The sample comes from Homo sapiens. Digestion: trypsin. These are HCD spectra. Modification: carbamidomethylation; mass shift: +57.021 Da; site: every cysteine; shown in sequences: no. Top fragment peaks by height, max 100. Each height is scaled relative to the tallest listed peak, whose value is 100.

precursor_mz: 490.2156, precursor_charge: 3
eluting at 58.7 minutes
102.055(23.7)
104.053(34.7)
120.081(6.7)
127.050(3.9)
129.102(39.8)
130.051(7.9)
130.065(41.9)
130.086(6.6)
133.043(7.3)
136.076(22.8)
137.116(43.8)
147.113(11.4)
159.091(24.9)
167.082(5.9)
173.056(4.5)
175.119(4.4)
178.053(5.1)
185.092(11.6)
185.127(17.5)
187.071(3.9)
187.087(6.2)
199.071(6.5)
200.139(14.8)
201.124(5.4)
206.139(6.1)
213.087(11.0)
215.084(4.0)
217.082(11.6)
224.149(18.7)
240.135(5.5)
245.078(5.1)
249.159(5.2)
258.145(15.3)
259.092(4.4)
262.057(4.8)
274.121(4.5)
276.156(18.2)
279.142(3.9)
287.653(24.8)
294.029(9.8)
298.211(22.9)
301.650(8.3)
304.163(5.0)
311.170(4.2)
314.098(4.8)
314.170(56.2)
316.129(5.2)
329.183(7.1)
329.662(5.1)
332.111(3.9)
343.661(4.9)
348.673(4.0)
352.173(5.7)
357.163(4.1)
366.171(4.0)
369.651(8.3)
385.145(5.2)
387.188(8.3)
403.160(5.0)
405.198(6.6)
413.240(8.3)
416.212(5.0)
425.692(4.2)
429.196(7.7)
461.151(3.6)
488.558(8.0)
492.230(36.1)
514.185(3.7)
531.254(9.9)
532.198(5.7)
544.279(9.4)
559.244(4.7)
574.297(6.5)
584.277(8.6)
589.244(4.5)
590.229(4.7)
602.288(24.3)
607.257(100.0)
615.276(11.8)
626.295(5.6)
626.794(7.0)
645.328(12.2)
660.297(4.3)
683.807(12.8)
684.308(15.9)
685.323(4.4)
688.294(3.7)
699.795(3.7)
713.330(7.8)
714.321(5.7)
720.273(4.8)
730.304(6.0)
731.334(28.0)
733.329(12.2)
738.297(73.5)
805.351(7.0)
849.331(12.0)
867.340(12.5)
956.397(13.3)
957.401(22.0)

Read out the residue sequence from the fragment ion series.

Precursor m/z 490.2156, charge 3+, neutral mass 1467.625 Da.

y series, C-terminal end first, starting from the mass of water plus a proton (19.018):
y1 147.113: +128.095 = K
y2 276.156: +129.043 = E
y3 405.198: +129.042 = E
y4 492.230: +87.032 = S
y5 607.257: +115.027 = tentatively D
y6 738.297: +131.040 = M
y7 867.340: +129.043 = E
Subtract the last y ion from the whole peptide (MH+): 601.29 = an unresolved gap

From a start of one proton (1.007), the b ions read from the N-terminal end:
b2 200.139: +199.132 = tentatively A + K, order unknown
b3 329.183: +129.044 = E
b4 416.212: +87.029 = S
b5 602.288: +186.076 = W
b6 731.334: +129.046 = E

The steps fix [199.132]ESWEM[115.027]SEEK, where a mass stands for residues that they leave open.

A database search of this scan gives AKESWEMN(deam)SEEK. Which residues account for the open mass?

- AK: calculated 199.132, observed 199.132
- N(deam): calculated 115.027, observed 115.027
Calculated mass 1467.619 Da; observed 1467.625 Da.

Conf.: very high, 99%
Fragment ions: 607.257 y5, 738.297 y6, 129.102 y1-H2O, 492.230 y4, 104.053 imm M, 731.334 b6, 159.091 imm W, 602.288 b5, 102.055 imm E, 276.156 y2, 258.145 y2-H2O, 200.139 b2, 867.340 y7, 849.331 y7-H2O, 217.082 internal ES, 147.113 y1, 531.254 internal KESW, 584.277 b5-H2O, 369.651 y6 2+, 301.650 b5 2+, 387.188 y3-H2O, 713.330 b6-H2O, 329.183 b3, 130.086 y1-NH3, 405.198 y3, 199.071 internal ES-H2O, 574.297 a5, 316.129 internal WE, 416.212 b4, 403.160 internal ESW, 314.098 internal N(deam)SE-H2O, 590.229 y5-NH3, 589.244 y5-H2O, 259.092 internal EE, 311.170 b3-H2O, 357.163 b6-H2O 2+, 366.171 b6 2+, 332.111 internal N(deam)SE, 461.151 internal N(deam)SEE